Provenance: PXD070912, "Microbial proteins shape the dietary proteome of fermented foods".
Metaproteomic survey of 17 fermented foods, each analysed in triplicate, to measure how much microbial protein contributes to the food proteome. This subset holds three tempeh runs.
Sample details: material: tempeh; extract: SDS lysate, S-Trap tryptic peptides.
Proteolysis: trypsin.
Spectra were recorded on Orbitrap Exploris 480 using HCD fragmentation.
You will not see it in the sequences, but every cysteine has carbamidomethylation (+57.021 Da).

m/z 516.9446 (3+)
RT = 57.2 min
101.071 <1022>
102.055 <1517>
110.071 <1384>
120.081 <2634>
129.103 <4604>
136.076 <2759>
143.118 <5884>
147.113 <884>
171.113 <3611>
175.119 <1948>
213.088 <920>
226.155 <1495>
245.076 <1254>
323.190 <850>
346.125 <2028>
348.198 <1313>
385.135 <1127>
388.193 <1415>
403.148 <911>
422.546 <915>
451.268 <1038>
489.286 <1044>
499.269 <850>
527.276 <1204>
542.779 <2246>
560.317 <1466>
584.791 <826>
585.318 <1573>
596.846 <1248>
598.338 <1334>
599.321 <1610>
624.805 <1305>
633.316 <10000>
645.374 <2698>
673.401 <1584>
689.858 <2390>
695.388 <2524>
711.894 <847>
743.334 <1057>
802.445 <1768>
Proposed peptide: GILPDNHELAATAAR, 99%
Modifications: none
Bond coverage: 8 of 14
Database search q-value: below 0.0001
Observed mass: 1547.812 Da
Peak annotations: 175.119 = y1, 560.317 = y6, 673.401 = y7, 802.445 = y8, 527.276 = y10^2, 584.791 = y11^2, 633.316 = y12^2, 422.546 = y12^3, 689.858 = y13^2, 171.113 = b2, 624.805 = y12-NH3^2, 143.118 = a2, 213.088 = internal PD, 102.055 = imm E, 110.071 = imm H
Probably mixed in: VREDENNPFYLR (3+), giving 451.268 = y3, 598.338 = y4, 695.388 = y5, 743.334 = b6